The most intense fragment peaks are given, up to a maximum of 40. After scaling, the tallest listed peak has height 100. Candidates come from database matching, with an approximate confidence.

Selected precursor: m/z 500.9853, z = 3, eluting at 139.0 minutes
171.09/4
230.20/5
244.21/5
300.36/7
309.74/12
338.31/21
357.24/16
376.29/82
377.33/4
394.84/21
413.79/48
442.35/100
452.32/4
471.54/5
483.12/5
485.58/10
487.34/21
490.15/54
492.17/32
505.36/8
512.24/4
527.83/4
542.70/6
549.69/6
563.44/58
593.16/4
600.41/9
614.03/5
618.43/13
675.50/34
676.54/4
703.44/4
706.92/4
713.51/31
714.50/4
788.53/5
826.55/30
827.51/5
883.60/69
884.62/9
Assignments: {"309.74": "y3++", "338.31": "y4++", "357.24": "b4++", "376.29": "y1", "377.33": "y1 iso1", "394.84": "y5++", "413.79": "b5++", "442.35": "b6++", "487.34": "b2", "490.15": "b7-H2O++", "505.36": "y2", "563.44": "b8++", "600.41": "b3", "618.43": "y3", "675.50": "y4", "676.54": "y4 iso1", "713.51": "b4", "714.50": "b4 iso1", "788.53": "y5", "826.55": "b5", "827.51": "b5 iso1", "883.60": "b6", "884.62": "b6 iso1"}
Best hit: (+229.16)-EQILIGLEK(+229.16) (near certain, 99%)
Modifications: a TMT 6/10/11-plex tag on the N-terminus and a TMT 6/10/11-plex tag on K9; Molecular formula: C63[13C]8H123N13[15N]2O19; Calculated monoisotopic mass: 1499.9329 Da; Matched intensity: 85%; Backbone bonds with an ion: 7 of 8; Source protein: Terminal uridylyltransferase 4 (TUT4, Q5TAX3); Position in protein: 973-981; Precursor neutral mass: 1499.934 Da; Order not shown by the fragments: E1-Q2

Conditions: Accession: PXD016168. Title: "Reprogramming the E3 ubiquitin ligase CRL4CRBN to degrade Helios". Sample: Homo sapiens. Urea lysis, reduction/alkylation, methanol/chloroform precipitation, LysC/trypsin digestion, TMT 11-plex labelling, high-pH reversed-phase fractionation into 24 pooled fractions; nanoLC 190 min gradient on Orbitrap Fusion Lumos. Sample conditions: run type: fraction series; strain: Jurkat; material: cells; health: T-cell acute lymphoblastic leukemia cell line; time: 4 hours; tmt channels: vehicle (DMSO) x3, ALV1 1 µM, ALV2 1 µM; fraction: 15. Digestion protease: trypsin. Measured on Orbitrap Fusion Lumos (CID). MS2 resolution: low (0.5 m/z tolerance).